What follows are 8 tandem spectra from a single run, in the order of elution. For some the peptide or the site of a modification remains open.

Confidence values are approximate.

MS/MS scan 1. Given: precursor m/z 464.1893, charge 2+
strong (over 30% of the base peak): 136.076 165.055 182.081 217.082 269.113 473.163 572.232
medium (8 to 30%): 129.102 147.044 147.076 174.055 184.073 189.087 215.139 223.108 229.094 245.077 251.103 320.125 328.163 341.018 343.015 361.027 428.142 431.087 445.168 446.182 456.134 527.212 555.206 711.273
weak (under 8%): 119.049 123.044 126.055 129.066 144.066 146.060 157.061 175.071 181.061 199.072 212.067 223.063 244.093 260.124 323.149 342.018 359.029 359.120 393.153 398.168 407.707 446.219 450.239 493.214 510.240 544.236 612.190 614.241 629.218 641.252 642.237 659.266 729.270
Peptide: DENNVSSY
Confidence in the match: 99%
Other candidates: none in contention
From protein: DNA-dependent protein kinase catalytic subunit (PRKDC, P78527)
Protein's organism: Homo sapiens
Residues whose order the peaks leave open: D1-E2
Interpreted peaks:
- y1+ +Y, 182.08
- y2+ +S, 269.11
- b2+ +DE, 245.08
- b3+ +N, 359.12
- b4+ +N, 473.16
- b5+ +V, 572.23
- b6+ +S, 659.27
- y2-H2O+, 251.10
- b4-NH3+, 456.13
- b5-NH3+, 555.21
- b6-H2O+, 641.25
- b6-NH3+, 642.24
- b7-NH3+, 729.27
- a2+, 217.08
- a4+, 445.17
- a5+, 544.24
- int SS-CO, 147.08
- int SS-H2O, 157.06
- int SS, 175.07
- int NN, 229.09
- int EN, 244.09
- int NNV, 328.16
- immonium Y, 136.08

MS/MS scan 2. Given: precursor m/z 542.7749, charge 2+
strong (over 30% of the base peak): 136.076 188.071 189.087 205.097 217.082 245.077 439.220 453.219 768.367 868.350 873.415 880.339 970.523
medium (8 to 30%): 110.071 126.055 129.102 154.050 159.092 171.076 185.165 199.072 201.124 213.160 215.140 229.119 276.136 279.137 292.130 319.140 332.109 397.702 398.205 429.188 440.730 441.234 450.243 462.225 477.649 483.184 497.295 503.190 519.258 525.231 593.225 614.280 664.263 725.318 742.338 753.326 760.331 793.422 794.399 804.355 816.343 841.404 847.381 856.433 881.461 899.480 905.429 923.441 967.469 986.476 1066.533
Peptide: VEEKAVHSW
Confidence in the match: 95%
Other candidates: none in contention
From protein: Coiled-coil domain-containing protein 71 (CCDC71, Q8IV32)
Protein's organism: Homo sapiens
Residues whose order the peaks leave open: V1-E2, E3-V6
Interpreted peaks:
- y1+ +W, 205.10
- y2+ +S, 292.13
- y3+ +H, 429.19
- y7+, 856.43
- b2+ +VE, 229.12
- b7+, 793.42
- b8++ +S, 440.73
- y8-H2O+, 967.47
- a2+, 201.12
- immonium H, 110.07
- immonium W, 159.09
Probable co-eluting peptide: SEDSM(+15.99)KDAW (2+, m/z 542.72): b2+ 217.08, y2+ 276.14, b3+ 332.11, y4+ 519.26, y6+ 753.33, y7+ 868.35, b8+ 880.34

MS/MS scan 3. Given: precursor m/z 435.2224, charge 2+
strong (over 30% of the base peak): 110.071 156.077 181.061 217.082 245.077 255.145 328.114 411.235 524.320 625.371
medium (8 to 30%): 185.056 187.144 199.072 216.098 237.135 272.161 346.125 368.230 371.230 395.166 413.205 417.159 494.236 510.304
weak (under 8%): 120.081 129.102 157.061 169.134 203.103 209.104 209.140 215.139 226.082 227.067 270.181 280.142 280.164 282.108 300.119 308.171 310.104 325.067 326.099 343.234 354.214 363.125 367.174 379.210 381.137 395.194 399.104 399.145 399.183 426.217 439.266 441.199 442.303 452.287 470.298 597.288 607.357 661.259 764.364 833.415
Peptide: DETIGVVH
Confidence in the match: 99%
Other candidates: none in contention
From protein: E3 ubiquitin-protein ligase RNF213 (RNF213, Q63HN8)
Protein's organism: Homo sapiens
Residues whose order the peaks leave open: D1-E2
Interpreted peaks:
- y1+ +H, 156.08
- y2+ +V, 255.15
- y3+ +V, 354.21
- y4+ +G, 411.24
- y5+ +I, 524.32
- y6+ +T, 625.37
- b2+ +DE, 245.08
- b3+ +T, 346.13
- y2-H2O+, 237.14
- y6-H2O+, 607.36
- b2-H2O+, 227.07
- b3-H2O+, 328.11
- b4-H2O+, 441.20
- b6-H2O+, 597.29
- a2+, 217.08
- precursor-H2O++, 426.22
- int TI-CO, 187.14
- int TI, 215.14
- int IGV, 270.18
- int TIG, 272.16
- int TIGV, 371.23
- immonium H, 110.07

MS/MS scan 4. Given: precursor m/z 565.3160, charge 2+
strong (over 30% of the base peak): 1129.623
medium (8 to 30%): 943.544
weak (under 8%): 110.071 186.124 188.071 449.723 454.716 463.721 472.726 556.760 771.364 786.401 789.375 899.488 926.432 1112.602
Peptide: NVIGARRASW
Confidence in the match: 60%
Other candidates: something unlisted, 40%
Interpreted peaks:
- y7-NH3+, 786.40
- y8-NH3+, 899.49
- a2+, 186.12
- precursor+, 1129.62

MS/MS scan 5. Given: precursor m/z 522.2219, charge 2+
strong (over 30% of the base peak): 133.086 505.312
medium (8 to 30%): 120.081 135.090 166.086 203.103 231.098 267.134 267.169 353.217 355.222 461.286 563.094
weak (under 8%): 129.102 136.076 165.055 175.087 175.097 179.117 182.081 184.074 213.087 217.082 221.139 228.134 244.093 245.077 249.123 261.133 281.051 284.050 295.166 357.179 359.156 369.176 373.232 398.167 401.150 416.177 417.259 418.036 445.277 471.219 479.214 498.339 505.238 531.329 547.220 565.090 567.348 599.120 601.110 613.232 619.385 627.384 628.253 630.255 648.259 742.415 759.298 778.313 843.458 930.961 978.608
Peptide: TEQGMTETF
Confidence in the match: 99%
Other candidates: none in contention
From protein: RNA-splicing ligase RtcB homolog (RTCB, Q9Y3I0)
Protein's organism: Homo sapiens
Residues whose order the peaks leave open: T1-E2
Interpreted peaks:
- y1+ +F, 166.09
- y2+ +T, 267.13
- b2+ +TE, 231.10
- b3+ +Q, 359.16
- b4+ +G, 416.18
- b5+ +M, 547.22
- b6+ +T, 648.26
- y2-H2O+, 249.12
- y4-H2O+, 479.21
- b2-H2O+, 213.09
- b4-H2O+, 398.17
- b6-H2O+, 630.26
- b7-H2O+, 759.30
- a2+, 203.10
- immonium F, 120.08

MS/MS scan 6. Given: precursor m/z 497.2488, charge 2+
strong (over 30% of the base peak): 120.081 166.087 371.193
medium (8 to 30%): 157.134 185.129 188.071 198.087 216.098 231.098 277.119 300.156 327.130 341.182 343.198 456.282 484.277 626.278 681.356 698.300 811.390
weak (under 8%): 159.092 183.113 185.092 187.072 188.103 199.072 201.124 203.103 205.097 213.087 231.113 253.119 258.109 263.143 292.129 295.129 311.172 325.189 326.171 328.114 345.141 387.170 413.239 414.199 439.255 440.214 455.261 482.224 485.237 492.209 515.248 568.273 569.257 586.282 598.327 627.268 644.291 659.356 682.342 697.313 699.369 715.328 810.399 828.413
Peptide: LADAINTEF
Confidence in the match: 99%
Other candidates: none in contention
From protein: Vimentin (VIM, P08670)
Protein's organism: Homo sapiens
Residues whose order the peaks leave open: L1-A2
Interpreted peaks:
- y1+ +F, 166.09
- y2+ +E, 295.13
- b2+ +LA, 185.13
- b3+ +D, 300.16
- b4+ +A, 371.19
- b5+ +I, 484.28
- b6+ +N, 598.33
- b7+ +T, 699.37
- b8+ +E, 828.41
- y2-H2O+, 277.12
- y4-H2O+, 492.21
- b7-H2O+, 681.36
- b7-NH3+, 682.34
- b8-H2O+, 810.40
- b8-NH3+, 811.39
- a2+, 157.13
- a4+, 343.20
- a5+, 456.28
- int AD, 187.07
- int NT-CO, 188.10
- int NT-H2O, 198.09
- int TE-CO, 203.10
- int TE-H2O, 213.09
- int NT, 216.10
- int TE, 231.10
- int ADA, 258.11
- int NTE-H2O, 327.13
- int NTE, 345.14
- int DAIN, 414.20
- immonium F, 120.08

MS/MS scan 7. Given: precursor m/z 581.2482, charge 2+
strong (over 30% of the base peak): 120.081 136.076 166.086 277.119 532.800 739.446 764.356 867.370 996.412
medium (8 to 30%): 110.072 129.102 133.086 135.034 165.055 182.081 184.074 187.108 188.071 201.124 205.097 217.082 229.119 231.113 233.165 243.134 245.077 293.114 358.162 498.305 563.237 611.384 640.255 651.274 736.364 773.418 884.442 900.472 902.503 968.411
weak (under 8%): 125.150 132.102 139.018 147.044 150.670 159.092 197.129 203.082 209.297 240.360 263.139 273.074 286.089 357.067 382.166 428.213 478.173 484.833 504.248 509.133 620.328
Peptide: DTRDYICEF
Confidence in the match: 98%
Other candidates: none in contention
From protein: Zinc finger protein 692 (ZNF692, Q9BU19)
Protein's organism: Homo sapiens
Residues whose order the peaks leave open: D1-T2, R3-Y5
Interpreted peaks:
- y1+ +F, 166.09
- b2+ +DT, 217.08
- b5+ +RDY, 651.27
- b6+ +I, 764.36
- b7+ +C, 867.37
- b8+ +E, 996.41
- y2-H2O+, 277.12
- a6+, 736.36
- a8+, 968.41
- immonium F, 120.08
- immonium Y, 136.08

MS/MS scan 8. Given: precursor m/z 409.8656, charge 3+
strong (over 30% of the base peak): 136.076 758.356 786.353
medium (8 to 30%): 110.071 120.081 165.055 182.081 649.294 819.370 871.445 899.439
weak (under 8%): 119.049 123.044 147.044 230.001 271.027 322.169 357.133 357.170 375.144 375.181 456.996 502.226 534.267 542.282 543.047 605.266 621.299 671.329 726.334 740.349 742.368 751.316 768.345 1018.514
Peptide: DERTFHIFY
Confidence in the match: 99%
Other candidates: none in contention
Residues whose order the peaks leave open: D1-T4
Interpreted peaks:
- y1+ +Y, 182.08
- b4+, 502.23
- b5+ +F, 649.29
- b6+ +H, 786.35
- b7+ +I, 899.44
- b6-H2O+, 768.35
- a5+, 621.30
- a6+, 758.36
- a7+, 871.45
- int ERTF, 534.27
- int RTFH, 542.28
- immonium H, 110.07
- immonium F, 120.08
- immonium Y, 136.08

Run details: Sample from Homo sapiens. Conditions of this sample: material: primary tumor tissue (large intestine); clinical group: colorectal adenocarcinoma; extract: HLA class I peptides (W6/32 immunoprecipitation). The workflow contained no protease digestion step. Source instrument: Orbitrap Ascend.